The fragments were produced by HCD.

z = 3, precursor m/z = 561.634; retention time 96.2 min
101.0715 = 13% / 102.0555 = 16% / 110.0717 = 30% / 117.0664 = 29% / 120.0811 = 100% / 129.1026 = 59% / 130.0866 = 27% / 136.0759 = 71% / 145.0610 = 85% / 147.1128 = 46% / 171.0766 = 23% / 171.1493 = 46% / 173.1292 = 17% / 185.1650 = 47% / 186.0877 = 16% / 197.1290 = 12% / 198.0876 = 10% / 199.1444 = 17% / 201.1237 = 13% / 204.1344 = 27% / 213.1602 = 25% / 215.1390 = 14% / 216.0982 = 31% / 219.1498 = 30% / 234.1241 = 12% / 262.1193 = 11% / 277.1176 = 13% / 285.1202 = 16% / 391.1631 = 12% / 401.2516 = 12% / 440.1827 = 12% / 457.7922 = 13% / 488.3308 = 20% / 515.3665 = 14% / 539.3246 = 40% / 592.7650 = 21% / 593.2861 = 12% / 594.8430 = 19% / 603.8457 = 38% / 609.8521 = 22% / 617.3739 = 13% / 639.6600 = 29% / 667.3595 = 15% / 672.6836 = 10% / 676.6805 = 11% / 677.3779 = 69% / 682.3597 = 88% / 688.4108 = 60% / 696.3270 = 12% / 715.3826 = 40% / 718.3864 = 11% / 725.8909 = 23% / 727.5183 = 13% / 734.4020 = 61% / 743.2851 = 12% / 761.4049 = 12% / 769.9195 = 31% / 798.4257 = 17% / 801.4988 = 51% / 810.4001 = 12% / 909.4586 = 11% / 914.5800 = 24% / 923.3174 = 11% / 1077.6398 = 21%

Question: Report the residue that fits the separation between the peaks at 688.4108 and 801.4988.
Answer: For a gap of 113.0880, the match is leucine or isoleucine (L/I), with residue mass 113.0841.

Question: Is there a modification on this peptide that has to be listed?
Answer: No modification to report.

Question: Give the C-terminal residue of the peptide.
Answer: K (lysine).

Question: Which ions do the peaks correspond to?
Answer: y1 (147.1128) | y2 (204.1344) | y4 (488.3308) | y5 (617.3739) | y6 (688.4108) | y7 (801.4988) | y7++ (401.2516) | y8 (914.5800) | y8++ (457.7922) | y9 (1077.6398) | y9++ (539.3246) | y10++ (603.8457) | y11++ (677.3779) | y12++ (734.4020) | y13++ (769.9195) | y14++ (798.4257) | b2 (145.0610) | b3 (216.0982) | y1-H2O (129.1026) | y1-NH3 (130.0866) | y10-H2O++ (594.8430) | y12-NH3++ (725.8909) | y13-NH3++ (761.4049) | b3-H2O (198.0876) | a2 (117.0664) | internal-AN (186.0877) | internal-NF-CO (234.1241) | internal-NF (262.1193) | internal-FE (277.1176) | internal-NFE (391.1631) | internal-FEY (440.1827) | immonium E (102.0555) | immonium F (120.0811) | immonium Y (136.0759)

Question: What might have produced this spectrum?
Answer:
1. SGANFEYIIAEKRGK, 99%

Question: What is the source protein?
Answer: Enoyl-CoA hydratase, mitochondrial (ECHS1, P30084), residues 29 to 43.

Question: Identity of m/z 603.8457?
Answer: m/z 603.8457 = y10++; the last 10 residues (EYIIAEKRGK), charge 2+.